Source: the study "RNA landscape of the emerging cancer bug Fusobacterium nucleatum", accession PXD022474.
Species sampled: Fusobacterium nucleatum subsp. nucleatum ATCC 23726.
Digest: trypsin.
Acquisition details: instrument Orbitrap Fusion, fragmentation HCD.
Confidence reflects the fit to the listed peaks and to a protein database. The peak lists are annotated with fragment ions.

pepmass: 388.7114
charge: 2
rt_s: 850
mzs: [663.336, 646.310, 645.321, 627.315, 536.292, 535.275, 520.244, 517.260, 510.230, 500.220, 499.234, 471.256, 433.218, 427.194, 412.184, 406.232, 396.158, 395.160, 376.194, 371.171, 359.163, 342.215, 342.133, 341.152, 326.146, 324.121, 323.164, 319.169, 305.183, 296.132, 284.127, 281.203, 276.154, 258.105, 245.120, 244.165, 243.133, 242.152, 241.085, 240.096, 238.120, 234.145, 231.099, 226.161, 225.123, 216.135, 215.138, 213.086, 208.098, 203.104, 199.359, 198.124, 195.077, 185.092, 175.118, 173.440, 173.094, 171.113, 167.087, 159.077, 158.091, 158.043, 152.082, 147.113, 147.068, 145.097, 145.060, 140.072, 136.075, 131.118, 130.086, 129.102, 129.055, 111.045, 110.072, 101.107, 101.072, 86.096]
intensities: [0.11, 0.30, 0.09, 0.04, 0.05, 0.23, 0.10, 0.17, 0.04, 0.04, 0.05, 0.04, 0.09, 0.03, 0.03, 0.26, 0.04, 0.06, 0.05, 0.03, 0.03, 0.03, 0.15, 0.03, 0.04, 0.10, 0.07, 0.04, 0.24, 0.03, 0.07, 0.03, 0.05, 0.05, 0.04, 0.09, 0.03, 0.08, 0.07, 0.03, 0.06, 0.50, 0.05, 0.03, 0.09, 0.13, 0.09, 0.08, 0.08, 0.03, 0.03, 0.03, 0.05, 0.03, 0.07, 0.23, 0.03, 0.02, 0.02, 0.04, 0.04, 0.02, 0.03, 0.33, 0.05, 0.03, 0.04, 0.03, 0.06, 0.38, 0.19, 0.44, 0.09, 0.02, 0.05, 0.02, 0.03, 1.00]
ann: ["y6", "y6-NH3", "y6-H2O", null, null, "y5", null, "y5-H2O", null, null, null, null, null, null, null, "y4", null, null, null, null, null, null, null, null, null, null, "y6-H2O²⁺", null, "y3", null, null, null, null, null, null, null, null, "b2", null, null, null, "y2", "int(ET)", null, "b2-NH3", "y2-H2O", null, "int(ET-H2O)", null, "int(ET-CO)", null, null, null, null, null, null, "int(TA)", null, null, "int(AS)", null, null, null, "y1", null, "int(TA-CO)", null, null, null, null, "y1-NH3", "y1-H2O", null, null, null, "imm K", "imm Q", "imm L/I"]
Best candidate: LQETASK - 99%
Mods: none; Calculated monoisotopic mass: 775.4076 Da; Precursor error: +0.9 ppm; Bond coverage: 6 of 6; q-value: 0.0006; From protein: M42 glutamyl aminopeptidase (yhfE, D5RA41); Residues: 277-283; Organism: Fusobacterium nucleatum; Measured neutral mass: 775.408 Da